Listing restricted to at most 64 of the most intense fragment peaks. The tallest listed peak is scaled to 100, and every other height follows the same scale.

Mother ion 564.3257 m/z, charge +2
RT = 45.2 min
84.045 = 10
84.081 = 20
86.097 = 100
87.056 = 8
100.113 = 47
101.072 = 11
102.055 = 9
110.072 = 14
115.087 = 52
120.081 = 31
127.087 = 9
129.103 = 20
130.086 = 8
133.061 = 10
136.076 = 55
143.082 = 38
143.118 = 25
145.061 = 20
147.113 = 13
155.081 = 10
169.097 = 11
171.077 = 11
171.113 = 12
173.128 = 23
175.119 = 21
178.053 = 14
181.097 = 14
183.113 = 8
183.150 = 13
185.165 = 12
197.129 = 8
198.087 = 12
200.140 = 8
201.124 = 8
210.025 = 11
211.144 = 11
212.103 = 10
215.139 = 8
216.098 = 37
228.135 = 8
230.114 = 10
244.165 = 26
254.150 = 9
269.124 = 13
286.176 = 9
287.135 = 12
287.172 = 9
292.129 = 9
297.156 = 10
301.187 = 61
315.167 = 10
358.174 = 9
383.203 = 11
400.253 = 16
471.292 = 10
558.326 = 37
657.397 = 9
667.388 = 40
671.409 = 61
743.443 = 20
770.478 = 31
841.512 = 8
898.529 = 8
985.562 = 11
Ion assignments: 147.113 is y1; 244.165 is y2; 301.187 is y3; 400.253 is y4; 471.292 is y5; 558.326 is y6; 671.409 is y7; 770.478 is y8; 841.512 is y9; 898.529 is y10; 985.562 is y11; 143.082 is b2; 230.114 is b3; 287.135 is b4; 358.174 is b5; 129.103 is y1-H2O; 130.086 is y1-NH3; 212.103 is b3-H2O; 269.124 is b4-H2O; 115.087 is a2; 127.087 is GP-CO internal; 143.118 is AV-CO internal; 145.061 is SG internal; 155.081 is GP internal; 171.113 is AV internal; 173.128 is LS-CO internal; 183.113 is LS-H2O internal; 198.087 is ASG-H2O internal; 201.124 is LS internal; 216.098 is ASG internal; 228.135 is GAV internal; 254.150 is VGP internal; 315.167 is SGAV internal; 84.081 is K-NH3 immonium; 86.097 is L/I immonium
Top hit: AASGAVLSAVGPK
Estimated confidence: secure
Modifications: none | Elemental formula: C49H86N14O16 | Calculated monoisotopic mass: 1126.6346 Da | Intensity explained: 63% | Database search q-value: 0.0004 | Protein: Transketolase (tkt, A0QWY0) | Position in protein: 379-391 | Precursor neutral mass: 1126.637 Da

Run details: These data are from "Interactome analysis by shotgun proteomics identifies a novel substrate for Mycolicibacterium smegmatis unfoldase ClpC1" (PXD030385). The sample was sourced from Mycolicibacterium smegmatis MC2 155. Conditions of this sample: strain: MC2155; treatment: anti-FLAG co-immunoprecipitation. Cleaved with trypsin. The measurements were made on Q Exactive.